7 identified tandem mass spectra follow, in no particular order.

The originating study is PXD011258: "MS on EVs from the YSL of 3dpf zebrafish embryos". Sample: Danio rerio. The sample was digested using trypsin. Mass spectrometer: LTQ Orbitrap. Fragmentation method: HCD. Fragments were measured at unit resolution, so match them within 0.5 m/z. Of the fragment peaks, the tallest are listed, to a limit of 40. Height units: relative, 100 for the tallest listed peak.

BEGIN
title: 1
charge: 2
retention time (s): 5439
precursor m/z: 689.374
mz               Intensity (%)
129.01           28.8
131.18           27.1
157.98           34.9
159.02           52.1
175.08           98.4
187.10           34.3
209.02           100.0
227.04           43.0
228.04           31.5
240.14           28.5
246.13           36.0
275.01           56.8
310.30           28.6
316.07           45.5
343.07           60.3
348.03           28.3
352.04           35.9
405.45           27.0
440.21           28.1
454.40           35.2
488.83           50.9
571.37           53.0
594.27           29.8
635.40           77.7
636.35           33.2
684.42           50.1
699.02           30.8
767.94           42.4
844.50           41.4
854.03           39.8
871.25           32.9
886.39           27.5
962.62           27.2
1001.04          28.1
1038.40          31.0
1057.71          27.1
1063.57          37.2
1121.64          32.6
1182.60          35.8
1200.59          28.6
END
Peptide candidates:
- SAVGTTLLM(ox)ELAR, 99%
Calculated monoisotopic mass: 1376.7334 Da
Matched intensity: 26%
Taxon: Danio rerio
Residues the ladder does not order: S1-A2, V3-G4, T6-L8, M9-L11
Fragment ions: 131.18: a2, 159.02: b2, 175.08: y1, 240.14: b3-H2O, 246.13: y2, 635.40: y5, 636.35: y5 isotope, 962.62: y8, 1063.57: y9

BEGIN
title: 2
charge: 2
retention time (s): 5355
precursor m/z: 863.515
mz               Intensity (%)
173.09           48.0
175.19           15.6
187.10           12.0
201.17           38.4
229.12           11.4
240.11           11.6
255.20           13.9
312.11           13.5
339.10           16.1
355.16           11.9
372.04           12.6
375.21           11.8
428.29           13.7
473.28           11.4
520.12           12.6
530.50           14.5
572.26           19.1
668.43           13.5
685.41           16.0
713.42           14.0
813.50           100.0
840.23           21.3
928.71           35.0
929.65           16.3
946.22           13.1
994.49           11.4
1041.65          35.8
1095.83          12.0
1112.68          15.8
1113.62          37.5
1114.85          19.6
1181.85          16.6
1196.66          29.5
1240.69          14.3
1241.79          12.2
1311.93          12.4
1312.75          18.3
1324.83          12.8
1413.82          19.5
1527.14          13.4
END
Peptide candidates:
- SLITAQAIDKLVAINR, 99%
Calculated monoisotopic mass: 1725.0149 Da
Matched intensity: 52%
Taxon: Danio rerio
Residues the ladder does not order: S1-L2, I3-T4, K10-L11, I14-N15
Fragment ions: 173.09: a2, 175.19: y1, 201.17: b2, 473.28: y4, 572.26: y5, 668.43: y6-NH3 or b7-NH3, 685.41: b7 or y6, 813.50: y7, 928.71: y8, 929.65: y8 isotope, 1041.65: y9, 1112.68: y10, 1240.69: y11, 1241.79: y11 isotope, 1311.93: y12, 1324.83: b13

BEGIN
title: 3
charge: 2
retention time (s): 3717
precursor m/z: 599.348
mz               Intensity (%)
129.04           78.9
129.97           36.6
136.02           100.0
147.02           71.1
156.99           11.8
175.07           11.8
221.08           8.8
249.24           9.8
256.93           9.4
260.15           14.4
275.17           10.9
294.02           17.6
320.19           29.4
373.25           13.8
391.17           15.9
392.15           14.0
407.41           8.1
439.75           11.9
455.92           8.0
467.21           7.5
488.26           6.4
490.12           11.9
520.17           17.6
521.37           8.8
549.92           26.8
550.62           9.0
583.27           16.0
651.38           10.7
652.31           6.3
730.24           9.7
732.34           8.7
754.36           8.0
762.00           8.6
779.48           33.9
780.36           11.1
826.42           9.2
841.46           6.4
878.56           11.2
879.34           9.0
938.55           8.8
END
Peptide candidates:
- VGYVKYDLLK, 99%
Calculated monoisotopic mass: 1196.6805 Da
Matched intensity: 63%
Taxon: Danio rerio
Residues the ladder does not order: none
Fragment ions: 129.04: a2, 136.02: immonium Y, 147.02: y1, 156.99: b2, 260.15: y2, 320.19: b3, 373.25: y3, 391.17: a4, 439.75: y7^2, 488.26: y4, 549.92: y9^2, 651.38: y5, 779.48: y6, 780.36: y6 isotope, 878.56: y7, 938.55: b8

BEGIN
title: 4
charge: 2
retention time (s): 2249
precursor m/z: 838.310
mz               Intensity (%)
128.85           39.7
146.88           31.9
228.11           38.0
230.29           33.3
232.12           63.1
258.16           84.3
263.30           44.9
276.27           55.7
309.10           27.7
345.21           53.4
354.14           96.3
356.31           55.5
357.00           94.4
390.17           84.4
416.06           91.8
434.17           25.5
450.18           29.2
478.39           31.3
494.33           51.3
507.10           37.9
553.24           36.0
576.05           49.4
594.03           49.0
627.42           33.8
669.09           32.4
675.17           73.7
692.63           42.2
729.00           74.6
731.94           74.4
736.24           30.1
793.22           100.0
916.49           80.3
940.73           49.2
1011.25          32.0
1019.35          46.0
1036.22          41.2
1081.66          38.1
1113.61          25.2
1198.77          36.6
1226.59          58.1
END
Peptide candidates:
- SSC(cam)DNTAFGC(cam)C(cam)PDGK, 99%
Calculated monoisotopic mass: 1674.6072 Da
Matched intensity: 20%
Taxon: Danio rerio
Residues the ladder does not order: S1-D4, N5-T6, A7-F8, G9-C10, P12-K15
Fragment ions: 146.88: y1 or a2, 416.06: y4, 450.18: b4, 576.05: y5, 736.24: y6 or b7, 793.22: y7, 1011.25: y9, 1226.59: y11

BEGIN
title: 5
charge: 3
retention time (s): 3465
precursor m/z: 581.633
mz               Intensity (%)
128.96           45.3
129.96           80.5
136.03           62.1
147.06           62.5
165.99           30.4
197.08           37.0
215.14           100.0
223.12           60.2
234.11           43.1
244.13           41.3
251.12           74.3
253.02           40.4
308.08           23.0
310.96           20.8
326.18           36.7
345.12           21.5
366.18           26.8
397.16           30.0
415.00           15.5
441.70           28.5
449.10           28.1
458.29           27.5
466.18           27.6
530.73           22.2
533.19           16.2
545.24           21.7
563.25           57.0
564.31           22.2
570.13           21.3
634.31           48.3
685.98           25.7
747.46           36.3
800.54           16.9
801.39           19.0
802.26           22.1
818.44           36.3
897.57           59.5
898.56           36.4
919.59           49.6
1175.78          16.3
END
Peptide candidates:
- LHDTTDYPWRPTIK, 99%
Calculated monoisotopic mass: 1741.8788 Da
Matched intensity: 46%
Taxon: Danio rerio
Residues the ladder does not order: L1-H2, P11-I13
Fragment ions: 128.96: y1-H2O, 136.03: immonium Y, 147.06: y1, 223.12: a2, 234.11: b4^2, 251.12: b2, 308.08: y5^2, 366.18: b3, 415.00: b7-H2O^2, 449.10: b4-H2O or y7^2, 458.29: y4, 530.73: y8^2, 533.19: b13^3, 634.31: b10-H2O^2, 800.54: y6, 897.57: y7, 898.56: y7 isotope, 1175.78: y9

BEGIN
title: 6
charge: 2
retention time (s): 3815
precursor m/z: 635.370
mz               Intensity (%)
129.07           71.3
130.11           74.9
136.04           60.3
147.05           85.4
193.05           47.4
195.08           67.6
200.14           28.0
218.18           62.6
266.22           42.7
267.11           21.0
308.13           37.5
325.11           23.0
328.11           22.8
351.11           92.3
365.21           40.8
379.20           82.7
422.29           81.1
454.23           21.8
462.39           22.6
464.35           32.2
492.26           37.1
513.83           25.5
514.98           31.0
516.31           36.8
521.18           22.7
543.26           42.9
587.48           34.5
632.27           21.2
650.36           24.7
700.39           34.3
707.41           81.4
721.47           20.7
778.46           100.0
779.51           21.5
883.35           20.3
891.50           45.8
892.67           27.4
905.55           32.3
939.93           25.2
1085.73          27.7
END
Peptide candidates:
- IAGHLASVVGFAK, 99%
Calculated monoisotopic mass: 1268.7241 Da
Matched intensity: 57%
Taxon: Danio rerio
Residues the ladder does not order: I1-A2
Fragment ions: 129.07: y1-H2O, 147.05: y1, 200.14: y2-H2O, 218.18: y2, 365.21: y3, 379.20: b4, 422.29: y4, 492.26: b5, 514.98: y10^2, 521.18: y5, 543.26: y11^2, 632.27: b7-H2O, 650.36: b7, 707.41: y7, 721.47: a8, 778.46: y8, 779.51: y8 isotope, 891.50: y9, 892.67: y9 isotope, 905.55: b10, 1085.73: y11

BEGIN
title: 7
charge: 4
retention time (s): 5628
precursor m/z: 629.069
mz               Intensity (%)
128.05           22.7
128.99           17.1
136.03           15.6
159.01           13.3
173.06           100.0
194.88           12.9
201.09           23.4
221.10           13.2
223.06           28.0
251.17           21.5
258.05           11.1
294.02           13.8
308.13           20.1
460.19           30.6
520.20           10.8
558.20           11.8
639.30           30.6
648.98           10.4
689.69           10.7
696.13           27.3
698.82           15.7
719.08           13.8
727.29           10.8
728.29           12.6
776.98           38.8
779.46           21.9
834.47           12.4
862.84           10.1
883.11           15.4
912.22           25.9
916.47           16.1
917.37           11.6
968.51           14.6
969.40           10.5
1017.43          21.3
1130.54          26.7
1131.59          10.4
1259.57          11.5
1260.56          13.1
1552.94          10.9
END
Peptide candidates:
- SLSYGAIGVIVGHELTHGFDNNGR, 90%
Calculated monoisotopic mass: 2512.2459 Da
Matched intensity: 50%
Taxon: Danio rerio
Residues the ladder does not order: S1-L2, S3-G8, V9-I10, G18-D20, N21-R24
Fragment ions: 136.03: immonium Y, 173.06: a2, 201.09: b2, 460.19: y4, 558.20: y5-NH3, 698.82: y12^2, 727.29: y13^2, 776.98: y14^2, 779.46: y7, 883.11: y16^2, 916.47: y8, 917.37: y8 isotope, 1017.43: y9, 1130.54: y10, 1131.59: y10 isotope, 1259.57: y11